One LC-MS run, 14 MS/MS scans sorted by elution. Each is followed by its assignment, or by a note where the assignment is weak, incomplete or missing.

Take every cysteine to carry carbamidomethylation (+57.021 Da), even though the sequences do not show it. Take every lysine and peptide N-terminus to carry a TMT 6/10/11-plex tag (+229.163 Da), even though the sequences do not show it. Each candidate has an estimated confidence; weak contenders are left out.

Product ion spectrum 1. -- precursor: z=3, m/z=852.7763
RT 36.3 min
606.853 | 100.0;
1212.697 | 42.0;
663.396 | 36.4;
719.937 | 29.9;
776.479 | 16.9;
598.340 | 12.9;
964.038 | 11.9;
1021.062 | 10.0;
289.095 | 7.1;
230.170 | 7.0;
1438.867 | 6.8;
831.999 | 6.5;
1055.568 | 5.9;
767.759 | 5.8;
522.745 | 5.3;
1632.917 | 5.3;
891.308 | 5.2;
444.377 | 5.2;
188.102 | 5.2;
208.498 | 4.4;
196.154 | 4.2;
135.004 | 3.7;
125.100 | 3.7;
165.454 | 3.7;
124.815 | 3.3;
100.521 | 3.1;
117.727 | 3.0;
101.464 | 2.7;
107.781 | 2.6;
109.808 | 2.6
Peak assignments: 230.170 [intact tag], 598.340 [b8-H2O++]
Best match: YGRHPLMELPLMINPTGCAR as its M+1 isotope (low, 40%); or YGRHPLMELPLMIN(+0.98)PTGCAR (very low, 20%); or QVRADRALYLMCTVPAFCR (very low, 5%)

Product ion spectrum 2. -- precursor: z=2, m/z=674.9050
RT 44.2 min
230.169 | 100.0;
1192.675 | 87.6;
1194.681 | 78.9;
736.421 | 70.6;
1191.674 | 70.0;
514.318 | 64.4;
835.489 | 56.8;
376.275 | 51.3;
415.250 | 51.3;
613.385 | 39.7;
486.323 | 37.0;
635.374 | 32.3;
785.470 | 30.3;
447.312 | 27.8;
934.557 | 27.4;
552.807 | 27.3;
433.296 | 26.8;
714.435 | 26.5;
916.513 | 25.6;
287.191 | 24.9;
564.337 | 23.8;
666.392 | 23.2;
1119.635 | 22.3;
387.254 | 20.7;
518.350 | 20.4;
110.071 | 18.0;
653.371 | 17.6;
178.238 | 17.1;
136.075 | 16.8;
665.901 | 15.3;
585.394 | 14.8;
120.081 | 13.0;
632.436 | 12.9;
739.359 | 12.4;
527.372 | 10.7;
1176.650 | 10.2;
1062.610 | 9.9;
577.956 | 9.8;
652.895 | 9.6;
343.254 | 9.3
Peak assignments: 230.169 [intact tag], 287.191 [b1+], 376.275 [y1+], 387.254 [a2+], 415.250 [b2+], 433.296 [y2+], 486.323 [a3+], 514.318 [b3+], 564.337 [y3+], 585.394 [a4+], 613.385 [b4+], 635.374 [y4+], 665.901 [parent-H2O++], 666.392 [parent-NH3++], 714.435 [b5+], 736.421 [y5+], 785.470 [b6+], 835.489 [y6+], 916.513 [b7+], 934.557 [y7+], 1062.610 [y8+]
Best match: GQVVTAMGK (very high, 99%)
Precursor error: +0.3 ppm | Explained intensity: 61% | Protein: Paxillin (PXN, A0ABI7ZX44) | Residues the ladder does not order: none

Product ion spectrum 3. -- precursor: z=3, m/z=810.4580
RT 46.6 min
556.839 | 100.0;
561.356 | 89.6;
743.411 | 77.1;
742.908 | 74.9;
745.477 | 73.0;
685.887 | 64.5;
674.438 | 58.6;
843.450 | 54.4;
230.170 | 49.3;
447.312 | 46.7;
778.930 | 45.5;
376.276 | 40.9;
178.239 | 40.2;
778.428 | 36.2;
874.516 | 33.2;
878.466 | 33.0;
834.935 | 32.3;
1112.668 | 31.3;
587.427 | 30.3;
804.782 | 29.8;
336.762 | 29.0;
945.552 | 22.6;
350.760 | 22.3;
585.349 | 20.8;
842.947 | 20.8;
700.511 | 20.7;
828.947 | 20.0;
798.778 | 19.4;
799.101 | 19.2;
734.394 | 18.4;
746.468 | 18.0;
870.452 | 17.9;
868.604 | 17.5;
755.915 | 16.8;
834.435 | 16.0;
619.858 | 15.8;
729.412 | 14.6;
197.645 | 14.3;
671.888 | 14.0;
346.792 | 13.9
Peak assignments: 230.170 [intact tag], 350.760 [b2++], 376.276 [y1+], 447.312 [y2+], 556.839 [b6++], 561.356 [y3+], 585.349 [b7++], 587.427 [b1+], 619.858 [b8-H2O++], 674.438 [y4+], 685.887 [b9++], 700.511 [b2+], 734.394 [b10-NH3++], 742.908 [b10++], 743.411 [b10++ 13C], 745.477 [y5+], 746.468 [y5+ 13C], 778.428 [b11++], 778.930 [b11++ 13C], 804.782 [parent-NH3+++], 834.435 [b12-NH3++], 842.947 [b12++], 868.604 [b4+], 874.516 [y6+], 878.466 [b13++], 945.552 [y7+], 1112.668 [b6+]
Best match: KLPAEN(+0.98)GSNNAEALNAK (high, 90%)
Precursor error: -0.4 ppm | Explained intensity: 78% | Protein: Myosin light chain kinase, smooth muscle (MYLK, A0ABI7XV90) | Residues the ladder does not order: P3-A4, E5-N6, S8-N9

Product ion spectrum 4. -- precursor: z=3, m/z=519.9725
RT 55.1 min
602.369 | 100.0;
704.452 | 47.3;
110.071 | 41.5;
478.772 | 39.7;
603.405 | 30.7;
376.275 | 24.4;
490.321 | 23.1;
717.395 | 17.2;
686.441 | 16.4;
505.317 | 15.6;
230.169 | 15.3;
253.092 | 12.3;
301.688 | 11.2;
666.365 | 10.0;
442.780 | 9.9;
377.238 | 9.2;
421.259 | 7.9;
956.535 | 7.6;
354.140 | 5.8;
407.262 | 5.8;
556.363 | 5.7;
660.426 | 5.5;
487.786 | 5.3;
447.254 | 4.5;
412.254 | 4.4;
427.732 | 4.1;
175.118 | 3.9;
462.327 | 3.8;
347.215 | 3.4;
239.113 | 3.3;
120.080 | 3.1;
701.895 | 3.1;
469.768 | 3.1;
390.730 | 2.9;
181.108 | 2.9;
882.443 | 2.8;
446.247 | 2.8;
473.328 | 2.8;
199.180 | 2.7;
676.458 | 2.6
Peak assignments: 110.071 [H immonium], 120.080 [F immonium], 230.169 [intact tag], 239.113 [internal-TH], 253.092 [internal-HD], 301.688 [y3++], 354.140 [internal-THD], 376.275 [y1+], 377.238 [b1+], 412.254 [b5-H2O++], 421.259 [b5++], 427.732 [y5++], 462.327 [a2+], 469.768 [b6-H2O++], 478.772 [b6++], 490.321 [b2+], 505.317 [y2+], 602.369 [y3+], 603.405 [b3+], 676.458 [a4+], 686.441 [b4-H2O+], 704.452 [b4+], 717.395 [y4+], 956.535 [b6+]
Best match: FIITHDPEK (very high, 99%)
Precursor error: -0.7 ppm | Explained intensity: 86% | Protein: D-amino-acid oxidase (DAO, A0ABI8ACL7) | Residues the ladder does not order: none

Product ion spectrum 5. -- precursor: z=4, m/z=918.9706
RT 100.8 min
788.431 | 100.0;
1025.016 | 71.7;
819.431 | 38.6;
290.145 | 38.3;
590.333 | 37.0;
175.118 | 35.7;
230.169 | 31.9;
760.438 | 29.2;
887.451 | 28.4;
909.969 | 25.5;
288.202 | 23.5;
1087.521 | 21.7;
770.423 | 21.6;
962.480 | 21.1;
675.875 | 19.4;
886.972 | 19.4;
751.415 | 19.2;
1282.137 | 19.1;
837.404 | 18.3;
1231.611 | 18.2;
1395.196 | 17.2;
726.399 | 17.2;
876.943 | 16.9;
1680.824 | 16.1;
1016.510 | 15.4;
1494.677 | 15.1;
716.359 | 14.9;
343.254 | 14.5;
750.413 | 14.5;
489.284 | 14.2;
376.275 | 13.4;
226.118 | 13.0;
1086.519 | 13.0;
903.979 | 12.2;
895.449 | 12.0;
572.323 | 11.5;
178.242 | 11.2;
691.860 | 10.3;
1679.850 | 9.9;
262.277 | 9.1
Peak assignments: 175.118 [y1+], 226.118 [internal-PQ], 230.169 [intact tag], 290.145 [y2+], 489.284 [b3+], 572.323 [b4-H2O+], 590.333 [b4+], 675.875 [y12++], 726.399 [y13++], 760.438 [a6+], 770.423 [b6-H2O+], 788.431 [b6+], 819.431 [y15++], 876.943 [y16++], 962.480 [y28+++], 1016.510 [y19-NH3++], 1025.016 [y19++], 1231.611 [y24++], 1282.137 [y25++]
Best match: TASTPTPPQTGGGLEPQAN(+0.98)GETPQVAVVVRPDDR (high, 90%)
Precursor error: -1.7 ppm | Explained intensity: 63% | Residues the ladder does not order: T1-S3, P5-T6, P7-Q9, G11-E15, P16-A18, G20-E21, P23-D32

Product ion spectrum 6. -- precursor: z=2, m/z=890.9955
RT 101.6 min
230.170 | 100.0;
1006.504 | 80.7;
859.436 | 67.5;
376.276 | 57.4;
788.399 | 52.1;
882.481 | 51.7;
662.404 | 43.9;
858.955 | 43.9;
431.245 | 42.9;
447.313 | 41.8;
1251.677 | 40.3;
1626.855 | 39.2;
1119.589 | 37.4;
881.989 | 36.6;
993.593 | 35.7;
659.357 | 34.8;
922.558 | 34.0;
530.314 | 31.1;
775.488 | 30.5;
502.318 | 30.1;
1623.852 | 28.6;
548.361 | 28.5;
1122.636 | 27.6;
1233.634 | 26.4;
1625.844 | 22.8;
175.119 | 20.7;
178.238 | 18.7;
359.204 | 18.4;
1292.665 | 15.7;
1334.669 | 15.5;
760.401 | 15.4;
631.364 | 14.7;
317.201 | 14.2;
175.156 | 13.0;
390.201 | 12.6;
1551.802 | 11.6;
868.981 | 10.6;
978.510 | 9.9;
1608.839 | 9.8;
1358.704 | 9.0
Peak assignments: 230.170 [intact tag], 317.201 [b1+], 376.276 [y1+], 431.245 [b2+], 447.313 [y2+], 502.318 [a3+], 530.314 [b3+], 548.361 [y3+], 631.364 [a4+], 659.357 [b4+], 662.404 [y4+], 760.401 [a5+], 775.488 [y5+], 788.399 [b5+], 859.436 [b6+], 881.989 [parent-H2O++], 882.481 [parent-NH3++], 922.558 [y6+], 978.510 [a7+], 993.593 [y7+], 1006.504 [b7+], 1119.589 [b8+], 1122.636 [y8+], 1233.634 [b9+], 1251.677 [y9+], 1334.669 [b10+]
Best match: SNVEEAFINTAK (very high, 99%)
Precursor error: -0.5 ppm | Explained intensity: 78% | Protein: RAB2A, member RAS oncogene family (ATP5MC3, A0ABI7WCX2) | Residues the ladder does not order: none

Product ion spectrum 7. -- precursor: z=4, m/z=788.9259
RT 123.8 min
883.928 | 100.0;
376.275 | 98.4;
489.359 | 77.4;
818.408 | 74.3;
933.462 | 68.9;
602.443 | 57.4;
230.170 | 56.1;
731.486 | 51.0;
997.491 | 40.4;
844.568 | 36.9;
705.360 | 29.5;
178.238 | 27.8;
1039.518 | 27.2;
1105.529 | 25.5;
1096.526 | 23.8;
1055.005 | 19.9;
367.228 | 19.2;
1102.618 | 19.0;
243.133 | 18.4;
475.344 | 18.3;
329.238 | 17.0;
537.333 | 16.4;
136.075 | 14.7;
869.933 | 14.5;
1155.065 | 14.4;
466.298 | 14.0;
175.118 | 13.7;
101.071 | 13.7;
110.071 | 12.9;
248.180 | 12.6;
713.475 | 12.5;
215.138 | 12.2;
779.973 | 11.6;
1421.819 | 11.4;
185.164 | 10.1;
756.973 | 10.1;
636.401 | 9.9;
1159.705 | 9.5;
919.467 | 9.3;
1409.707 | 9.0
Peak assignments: 101.071 [Q immonium], 110.071 [H immonium], 215.138 [internal-LE-CO], 230.170 [intact tag], 243.133 [internal-LE], 329.238 [b1+], 376.275 [y1+], 466.298 [b2+], 489.359 [y2+], 537.333 [b3+], 602.443 [y3+], 636.401 [b4+], 705.360 [b10++], 713.475 [y4-H2O+], 731.486 [y4+], 818.408 [b12++], 844.568 [y5+], 883.928 [b13++], 933.462 [b14++], 997.491 [b15++], 1039.518 [b7+], 1055.005 [b16++], 1096.526 [b17-H2O++], 1105.529 [b17++], 1155.065 [b18++], 1159.705 [y8+], 1409.707 [b10+]
Best match: VHAVQCDVRDPEMVQN(+0.98)TVLELIK (very high, 98%)
Precursor error: -1.0 ppm | Explained intensity: 83% | Protein: 2,4-dienoyl-CoA reductase 1 (NADK, A0ABI7YMC4) | Residues the ladder does not order: Q5-D7, V8-D10, P11-E12

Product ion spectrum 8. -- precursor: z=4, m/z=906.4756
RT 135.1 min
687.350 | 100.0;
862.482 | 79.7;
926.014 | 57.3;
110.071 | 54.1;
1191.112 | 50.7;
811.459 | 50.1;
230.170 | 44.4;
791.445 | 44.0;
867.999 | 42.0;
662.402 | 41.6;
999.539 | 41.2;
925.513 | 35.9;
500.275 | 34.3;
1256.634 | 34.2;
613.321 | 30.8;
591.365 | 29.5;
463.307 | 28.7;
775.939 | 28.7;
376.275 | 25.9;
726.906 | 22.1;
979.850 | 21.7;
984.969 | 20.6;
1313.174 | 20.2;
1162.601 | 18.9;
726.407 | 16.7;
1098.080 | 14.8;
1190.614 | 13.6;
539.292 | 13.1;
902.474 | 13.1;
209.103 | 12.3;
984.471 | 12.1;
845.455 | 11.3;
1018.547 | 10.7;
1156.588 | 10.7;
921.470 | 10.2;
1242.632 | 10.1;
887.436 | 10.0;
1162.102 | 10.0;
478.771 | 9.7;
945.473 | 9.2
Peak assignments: 110.071 [H immonium], 209.103 [internal-HA], 230.170 [intact tag], 376.275 [y1+], 463.307 [y2+], 478.771 [b7++], 500.275 [y7++], 591.365 [y3+], 613.321 [b10++], 662.402 [y4+], 687.350 [b5+], 726.407 [b12++], 726.906 [b12++ 13C], 775.939 [b13++], 791.445 [y5+], 811.459 [b14++], 845.455 [y6-NH3+], 862.482 [y6+], 867.999 [b15++], 887.436 [y15++], 925.513 [b16++], 926.014 [b16++ 13C], 999.539 [y7+], 1018.547 [b18++], 1162.102 [b21++], 1162.601 [b21++ 13C], 1190.614 [b22++], 1191.112 [y21-NH3++]
Best match: AEAADLRPGDIIVAIN(+0.98)GESAEGMLHAEAQSK (high, 95%)
Precursor error: +0.5 ppm | Explained intensity: 83% | Protein: PDZ and LIM domain protein 2 (A0ABI8A1V2) | Residues the ladder does not order: A1-D5, L6-R7, P8-D10, G17-E18, S19-E21, M23-L24

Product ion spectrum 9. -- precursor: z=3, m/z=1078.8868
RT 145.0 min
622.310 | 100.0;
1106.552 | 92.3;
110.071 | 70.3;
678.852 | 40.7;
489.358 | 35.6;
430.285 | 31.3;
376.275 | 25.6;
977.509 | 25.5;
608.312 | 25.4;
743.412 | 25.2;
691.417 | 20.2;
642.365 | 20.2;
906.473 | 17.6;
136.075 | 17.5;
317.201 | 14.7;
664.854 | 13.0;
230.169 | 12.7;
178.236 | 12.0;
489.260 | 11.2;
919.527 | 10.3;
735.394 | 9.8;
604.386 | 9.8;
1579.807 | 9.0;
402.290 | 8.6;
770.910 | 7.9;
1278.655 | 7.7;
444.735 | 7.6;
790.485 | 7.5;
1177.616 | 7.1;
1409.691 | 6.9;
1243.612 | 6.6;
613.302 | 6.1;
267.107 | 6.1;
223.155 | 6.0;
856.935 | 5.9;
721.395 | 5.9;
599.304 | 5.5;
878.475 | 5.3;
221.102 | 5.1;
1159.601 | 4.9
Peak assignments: 110.071 [H immonium], 136.075 [Y immonium], 230.169 [intact tag], 267.107 [internal-EH], 317.201 [b1+], 376.275 [y1+], 402.290 [a2+], 430.285 [b2+], 489.358 [y2+], 604.386 [y3+], 613.302 [b9-H2O++], 622.310 [b9++], 642.365 [b4+], 678.852 [b10++], 691.417 [y4+], 735.394 [b11++], 743.412 [b5+], 770.910 [b12++], 790.485 [y5+], 856.935 [b14++], 878.475 [a6+], 906.473 [b6+], 919.527 [y6+], 977.509 [b7+], 1106.552 [b8+], 1159.601 [y8-H2O+], 1177.616 [y8+], 1243.612 [b9+], 1278.655 [y9+], 1409.691 [y10+], 1579.807 [y12+]
Best match: SIPDTYAEHLIAN(+0.98)GLMTEEEVSDIK (very high, 98%)
Precursor error: -1.0 ppm | Explained intensity: 88% | Protein: 2-oxoadipate dehydrogenase complex component E1 (DHTKD1, A0ABI7Y358) | Residues the ladder does not order: P3-D4

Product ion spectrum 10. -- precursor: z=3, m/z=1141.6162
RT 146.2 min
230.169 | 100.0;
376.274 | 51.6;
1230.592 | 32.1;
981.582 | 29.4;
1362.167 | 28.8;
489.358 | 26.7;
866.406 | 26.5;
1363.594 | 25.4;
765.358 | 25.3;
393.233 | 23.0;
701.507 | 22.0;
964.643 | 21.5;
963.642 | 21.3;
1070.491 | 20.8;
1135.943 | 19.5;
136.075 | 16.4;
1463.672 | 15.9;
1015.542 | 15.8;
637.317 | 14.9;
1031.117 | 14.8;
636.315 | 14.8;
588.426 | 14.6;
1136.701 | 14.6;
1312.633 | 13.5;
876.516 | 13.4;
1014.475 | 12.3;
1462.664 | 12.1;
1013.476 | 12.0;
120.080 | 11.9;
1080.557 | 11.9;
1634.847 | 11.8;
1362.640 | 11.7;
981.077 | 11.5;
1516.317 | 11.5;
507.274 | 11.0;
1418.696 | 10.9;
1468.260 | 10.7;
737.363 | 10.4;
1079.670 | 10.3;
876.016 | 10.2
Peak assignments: 120.080 [F immonium], 136.075 [Y immonium], 230.169 [intact tag], 376.274 [y1+], 393.233 [b1+], 489.358 [y2+], 507.274 [b2+], 588.426 [y3+], 636.315 [b3+], 637.317 [b3+ 13C], 701.507 [y4+], 737.363 [a4+], 765.358 [b4+], 866.406 [b5+], 876.016 [y11++], 876.516 [y11++ 13C], 963.642 [y6+], 964.643 [y6+ 13C], 981.077 [y13++], 981.582 [y13++ 13C], 1013.476 [b6+], 1014.475 [b6+ 13C], 1070.491 [b7+]
Best match: YNEETFGYEVPIKEEGDYVLVLK as its M+1 isotope (low, 40%)

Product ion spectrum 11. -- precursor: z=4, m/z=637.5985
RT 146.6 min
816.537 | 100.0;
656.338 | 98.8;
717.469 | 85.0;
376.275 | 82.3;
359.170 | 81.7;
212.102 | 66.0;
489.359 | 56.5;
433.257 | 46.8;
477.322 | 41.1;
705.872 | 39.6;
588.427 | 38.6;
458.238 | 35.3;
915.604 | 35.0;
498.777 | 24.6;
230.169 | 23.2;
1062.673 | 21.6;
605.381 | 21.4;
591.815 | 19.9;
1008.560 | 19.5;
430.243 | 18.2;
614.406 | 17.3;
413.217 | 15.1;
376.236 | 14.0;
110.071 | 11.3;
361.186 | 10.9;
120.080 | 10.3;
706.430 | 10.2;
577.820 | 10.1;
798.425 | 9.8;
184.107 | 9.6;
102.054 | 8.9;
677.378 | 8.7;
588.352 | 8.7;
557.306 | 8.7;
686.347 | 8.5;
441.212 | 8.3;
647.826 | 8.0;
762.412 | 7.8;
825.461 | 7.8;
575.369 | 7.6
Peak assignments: 102.054 [E immonium], 110.071 [H immonium], 230.169 [intact tag], 376.236 [b5++], 376.275 [y1+], 433.257 [b6++], 477.322 [y2+], 498.777 [b7++], 588.352 [y3-NH3+], 591.815 [b8++], 605.381 [y3+], 614.406 [b4+], 647.826 [b9-NH3++], 656.338 [b9++], 705.872 [b10++], 706.430 [y4+], 762.412 [b11++]
Best match: LTGLHNMWEVLESTTQTK as its M+1 isotope (very high, 99%)
Explained intensity: 42% | Protein: Spectrin beta chain (SPTBN1, A0ABI7VQT8) | Residues the ladder does not order: L1-L4, E12-T14

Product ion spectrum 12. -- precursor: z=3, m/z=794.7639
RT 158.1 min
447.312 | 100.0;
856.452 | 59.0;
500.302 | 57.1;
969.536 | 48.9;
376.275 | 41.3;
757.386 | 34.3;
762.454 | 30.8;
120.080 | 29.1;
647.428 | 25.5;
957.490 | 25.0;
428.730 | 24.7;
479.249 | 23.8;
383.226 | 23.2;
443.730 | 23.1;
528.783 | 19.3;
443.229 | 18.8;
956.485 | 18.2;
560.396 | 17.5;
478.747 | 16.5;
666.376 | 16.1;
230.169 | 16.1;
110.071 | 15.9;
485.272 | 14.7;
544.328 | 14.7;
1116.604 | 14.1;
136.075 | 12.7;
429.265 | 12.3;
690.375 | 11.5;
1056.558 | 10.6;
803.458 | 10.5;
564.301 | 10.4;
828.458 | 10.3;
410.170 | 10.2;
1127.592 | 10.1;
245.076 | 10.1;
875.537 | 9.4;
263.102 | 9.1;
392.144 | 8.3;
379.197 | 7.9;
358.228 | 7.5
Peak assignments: 230.169 [intact tag], 443.730 [b6++], 479.249 [b7++], 564.301 [b9++], 957.490 [b7+], 1127.592 [b9+]
Best match: DEARGQAAVQRLQAEGLSPR as its M+1 isotope (low, 50%); or DEARGQAAVQ(+0.98)RLQAEGLSPR (very low, 10%)
Either deamidation, or the instrument picked a heavier isotope.

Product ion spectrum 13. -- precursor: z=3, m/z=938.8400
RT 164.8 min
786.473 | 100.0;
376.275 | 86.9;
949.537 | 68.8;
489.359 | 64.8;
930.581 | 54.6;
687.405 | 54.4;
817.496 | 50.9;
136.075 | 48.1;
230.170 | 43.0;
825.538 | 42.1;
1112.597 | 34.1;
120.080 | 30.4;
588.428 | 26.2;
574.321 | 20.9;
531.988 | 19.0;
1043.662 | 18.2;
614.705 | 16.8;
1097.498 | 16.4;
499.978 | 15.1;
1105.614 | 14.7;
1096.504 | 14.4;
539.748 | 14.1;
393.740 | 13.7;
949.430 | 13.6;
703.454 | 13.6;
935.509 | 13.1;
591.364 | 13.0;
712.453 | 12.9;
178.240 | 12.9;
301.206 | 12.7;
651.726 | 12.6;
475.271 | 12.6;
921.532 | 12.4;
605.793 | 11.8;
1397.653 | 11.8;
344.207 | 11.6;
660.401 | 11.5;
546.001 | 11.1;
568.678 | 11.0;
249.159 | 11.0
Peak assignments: 136.075 [Y immonium], 230.170 [intact tag], 301.206 [b1+], 376.275 [y1+], 489.359 [y2+], 574.321 [b3+], 588.428 [y3+], 687.405 [b4+], 703.454 [y4+], 786.473 [b5+], 817.496 [y5+], 921.532 [a6+], 930.581 [y6+], 949.537 [b6+], 1043.662 [y7+], 1112.597 [b7+]
Best match: ACIIVYYIEDDGEIINDVLK as its M+1 isotope (very high, 99%)
Explained intensity: 66% | Protein: CD109 molecule (CD109, A0ABI7YNB8) | Residues the ladder does not order: C2-I3, I8-E13

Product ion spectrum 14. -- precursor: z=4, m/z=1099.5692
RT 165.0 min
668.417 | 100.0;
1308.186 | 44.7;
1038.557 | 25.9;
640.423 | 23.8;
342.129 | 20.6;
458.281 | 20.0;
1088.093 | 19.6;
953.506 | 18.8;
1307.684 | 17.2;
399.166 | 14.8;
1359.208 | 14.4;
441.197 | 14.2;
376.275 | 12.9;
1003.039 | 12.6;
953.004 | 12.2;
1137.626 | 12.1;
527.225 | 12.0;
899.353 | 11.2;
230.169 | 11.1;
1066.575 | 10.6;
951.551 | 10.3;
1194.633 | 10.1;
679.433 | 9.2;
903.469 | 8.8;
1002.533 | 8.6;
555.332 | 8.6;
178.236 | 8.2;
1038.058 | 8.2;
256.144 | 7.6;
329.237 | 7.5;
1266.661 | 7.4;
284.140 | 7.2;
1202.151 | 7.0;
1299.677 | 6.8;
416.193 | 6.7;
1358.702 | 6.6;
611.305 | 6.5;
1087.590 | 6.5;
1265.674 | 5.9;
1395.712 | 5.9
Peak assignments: 230.169 [intact tag], 256.144 [internal-PW-CO], 284.140 [internal-PW], 329.237 [b1+], 342.129 [internal-PDE], 376.275 [y1+], 399.166 [internal-PWD], 441.197 [internal-PDEV], 458.281 [b2+], 527.225 [internal-PWDQ], 555.332 [b3+], 611.305 [internal-PDEVVA], 640.423 [a4+], 668.417 [b4+], 679.433 [y4+], 903.469 [y14++], 951.551 [b6+], 953.004 [y15++], 953.506 [y15++ 13C], 1002.533 [y16++], 1003.039 [y16++ 13C], 1038.058 [y17++], 1038.557 [y17++ 13C], 1066.575 [b7+], 1087.590 [y18++], 1088.093 [y18++ 13C], 1194.633 [b8+], 1265.674 [b9+], 1266.661 [b9+ 13C], 1307.684 [y22++], 1308.186 [y22++ 13C]
Best match: VEPIPWDQAEGDLTPDEVVAVVNQGLQEGERDFGVK as its M+1 isotope (high, 85%)
Explained intensity: 86% | Protein: adenosine deaminase (ADA, A0ABI7YGA6) | Residues the ladder does not order: P5-W6, E10-T14, P15-V18, N23-D32, F33-V35

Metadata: The sample analysed here came from Felis catus. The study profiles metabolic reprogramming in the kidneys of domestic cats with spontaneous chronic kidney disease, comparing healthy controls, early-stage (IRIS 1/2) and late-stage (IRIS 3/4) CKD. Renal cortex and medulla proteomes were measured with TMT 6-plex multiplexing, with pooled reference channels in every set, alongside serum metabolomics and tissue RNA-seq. Experimental condition: material: kidney cortex. The sample was digested using trypsin. Measurements were performed with Orbitrap Fusion Lumos as the instrument.